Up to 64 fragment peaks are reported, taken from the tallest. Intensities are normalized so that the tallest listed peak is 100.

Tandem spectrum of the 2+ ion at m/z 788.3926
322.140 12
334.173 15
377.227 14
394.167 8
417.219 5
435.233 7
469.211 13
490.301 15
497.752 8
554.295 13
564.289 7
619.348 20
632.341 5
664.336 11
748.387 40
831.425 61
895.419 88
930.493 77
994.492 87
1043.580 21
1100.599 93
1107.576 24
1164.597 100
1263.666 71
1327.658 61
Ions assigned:
322.140 internal TYG
417.219 internal GLVM(+15.99)
469.211 b4
490.301 y4
497.752 y8^2
554.295 y9^2
564.289 b5-18
619.348 y5
664.336 y11^2
748.387 y6
831.425 y7-64
895.419 y7
930.493 y8-64
994.492 y8
1043.580 y9-64
1100.599 y10-64
1107.576 y9
1164.597 y10
1263.666 y11-64
1327.658 y11
Plausible peptides:
- FTYGLVM(+15.99)EEITTR, probability 0.99
Chemical formula: C70H110N16O23S
Calculated monoisotopic mass: 1574.7650 Da
Precursor mass error: +3.6 ppm
Bond coverage: 8 of 12
Order not fixed by the main ion series: F1-T2, I10-R13

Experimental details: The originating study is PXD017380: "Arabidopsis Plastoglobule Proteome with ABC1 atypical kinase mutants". Sampled organism(s): Arabidopsis thaliana. Recorded for this sample: strain: Col-0; time: 2.5 weeks growth; medium: soil, 16 hour photoperiod. The protease used was trypsin. The experiment used Q Exactive as its mass spectrometer.